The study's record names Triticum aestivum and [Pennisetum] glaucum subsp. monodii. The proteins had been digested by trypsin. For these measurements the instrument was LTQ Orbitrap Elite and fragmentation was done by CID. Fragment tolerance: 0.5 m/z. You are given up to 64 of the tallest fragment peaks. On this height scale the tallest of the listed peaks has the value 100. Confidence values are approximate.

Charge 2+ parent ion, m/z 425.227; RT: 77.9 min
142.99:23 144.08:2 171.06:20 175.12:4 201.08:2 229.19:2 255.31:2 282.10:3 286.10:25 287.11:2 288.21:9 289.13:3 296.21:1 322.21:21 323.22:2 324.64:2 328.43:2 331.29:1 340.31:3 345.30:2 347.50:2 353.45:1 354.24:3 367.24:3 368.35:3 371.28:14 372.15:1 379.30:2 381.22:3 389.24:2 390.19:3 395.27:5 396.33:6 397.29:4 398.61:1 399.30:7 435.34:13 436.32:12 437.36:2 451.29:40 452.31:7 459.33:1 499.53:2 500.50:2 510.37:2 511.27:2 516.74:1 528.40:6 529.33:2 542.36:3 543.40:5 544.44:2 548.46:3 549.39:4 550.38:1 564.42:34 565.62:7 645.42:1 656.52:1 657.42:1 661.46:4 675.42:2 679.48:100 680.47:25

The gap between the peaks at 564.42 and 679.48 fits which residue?
Gap: 115.06 | Match: aspartate (D) | Residue mass: 115.03

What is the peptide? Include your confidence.
1. GLDLEFR, 0.99

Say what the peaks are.
175.12,y1
322.21,y2
451.29,y3
564.42,y4
679.48,y5
171.06,b2
286.10,b3
399.30,b4
528.40,b5
675.42,b6
661.46,y5-H2O
381.22,b4-H2O
510.37,b5-H2O
142.99,a2
371.28,a4
452.31,y3 iso1
529.33,b5 iso1
680.47,y5 iso1